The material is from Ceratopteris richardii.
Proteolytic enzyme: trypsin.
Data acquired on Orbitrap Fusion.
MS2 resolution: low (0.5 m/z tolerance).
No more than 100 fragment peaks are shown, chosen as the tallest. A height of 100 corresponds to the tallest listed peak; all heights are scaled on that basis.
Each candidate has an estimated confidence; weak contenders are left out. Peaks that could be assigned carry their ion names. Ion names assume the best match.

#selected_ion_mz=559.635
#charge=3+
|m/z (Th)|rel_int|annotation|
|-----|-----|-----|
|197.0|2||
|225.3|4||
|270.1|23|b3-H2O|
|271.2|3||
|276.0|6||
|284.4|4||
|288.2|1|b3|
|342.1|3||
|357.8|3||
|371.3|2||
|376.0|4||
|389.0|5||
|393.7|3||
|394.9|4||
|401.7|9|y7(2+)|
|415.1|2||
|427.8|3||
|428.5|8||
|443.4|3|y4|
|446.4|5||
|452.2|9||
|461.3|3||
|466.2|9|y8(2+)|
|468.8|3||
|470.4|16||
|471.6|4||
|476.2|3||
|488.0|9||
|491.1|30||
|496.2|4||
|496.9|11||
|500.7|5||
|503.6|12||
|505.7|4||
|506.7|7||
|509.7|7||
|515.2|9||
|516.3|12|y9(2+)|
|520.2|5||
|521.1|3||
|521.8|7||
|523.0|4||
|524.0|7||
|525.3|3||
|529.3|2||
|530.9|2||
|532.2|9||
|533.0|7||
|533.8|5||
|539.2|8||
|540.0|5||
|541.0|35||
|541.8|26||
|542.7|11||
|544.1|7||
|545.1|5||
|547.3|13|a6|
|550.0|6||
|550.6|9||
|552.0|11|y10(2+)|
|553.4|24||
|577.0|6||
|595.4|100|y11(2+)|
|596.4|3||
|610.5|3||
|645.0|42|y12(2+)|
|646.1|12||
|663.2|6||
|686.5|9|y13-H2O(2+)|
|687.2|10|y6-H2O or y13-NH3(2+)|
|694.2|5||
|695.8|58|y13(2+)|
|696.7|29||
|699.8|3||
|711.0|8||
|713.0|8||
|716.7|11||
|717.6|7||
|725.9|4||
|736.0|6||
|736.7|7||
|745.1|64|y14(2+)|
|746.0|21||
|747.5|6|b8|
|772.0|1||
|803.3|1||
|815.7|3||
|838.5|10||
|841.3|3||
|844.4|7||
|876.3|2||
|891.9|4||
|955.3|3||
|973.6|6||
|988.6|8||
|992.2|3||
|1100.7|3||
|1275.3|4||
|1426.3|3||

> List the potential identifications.
STVTVSATKPM[+15.9949]DKPAK, near certain

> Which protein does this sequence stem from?
Uncharacterized protein (KP509_06G054100, A0A8T2UKD7), residues 249 to 264.

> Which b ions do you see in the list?
b3 and b8.

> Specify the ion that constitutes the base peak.
Peak at m/z 595.4, assigned y11(2+): the last 11 residues (SATKPMDKPAK), charge 2+.

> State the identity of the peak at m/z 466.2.
At m/z 466.2: y8(2+), corresponding to the last 8 residues (KPMDKPAK), charge 2+.